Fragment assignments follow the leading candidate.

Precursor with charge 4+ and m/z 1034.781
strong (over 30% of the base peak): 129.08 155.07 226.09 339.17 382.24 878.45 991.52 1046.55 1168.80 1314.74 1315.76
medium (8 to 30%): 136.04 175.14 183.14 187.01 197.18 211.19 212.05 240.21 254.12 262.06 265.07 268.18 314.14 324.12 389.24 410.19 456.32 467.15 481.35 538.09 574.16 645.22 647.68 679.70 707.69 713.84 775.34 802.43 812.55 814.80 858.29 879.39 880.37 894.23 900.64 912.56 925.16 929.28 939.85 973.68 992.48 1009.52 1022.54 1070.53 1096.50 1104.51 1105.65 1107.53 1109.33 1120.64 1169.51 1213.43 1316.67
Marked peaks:
136.04: immonium Y
175.14: y1
197.18: b2
226.09: a3
254.12: b3
481.35: b5
812.55: b8
878.45: y7
879.39: y7 iso1
900.64: b16 2+
991.52: y8
992.48: y8 iso1
1022.54: b18 2+
1046.55: y18 2+
1104.51: y9
1105.65: y9 iso1
1168.80: y20 2+
1314.74: y11
1315.76: y11 iso1
Candidates:
1. VPGINPSFVFLQLYHSPFFGDESNKPILLPNESFER as its M+1 isotope - 70%
2. VPGINPSFVFLQLYHSPFFGDESN(+0.98)KPILLPNESFER - 10%
3. other - 20%
Measured neutral mass: 4135.095 Da (M+1 peak)

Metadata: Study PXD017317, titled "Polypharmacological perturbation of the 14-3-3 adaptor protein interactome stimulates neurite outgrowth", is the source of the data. The biological material was derived from Rattus norvegicus. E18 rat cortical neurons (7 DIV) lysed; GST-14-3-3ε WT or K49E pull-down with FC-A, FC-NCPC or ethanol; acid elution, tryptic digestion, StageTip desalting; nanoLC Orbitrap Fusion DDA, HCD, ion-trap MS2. The sample: material: cortical neuron lysate; time: 7 days in vitro; extract: GST-14-3-3 epsilon pull-down. Proteolysis: trypsin. Instrument | Orbitrap Fusion. Fragment masses are of low resolution, good to about 0.5 m/z.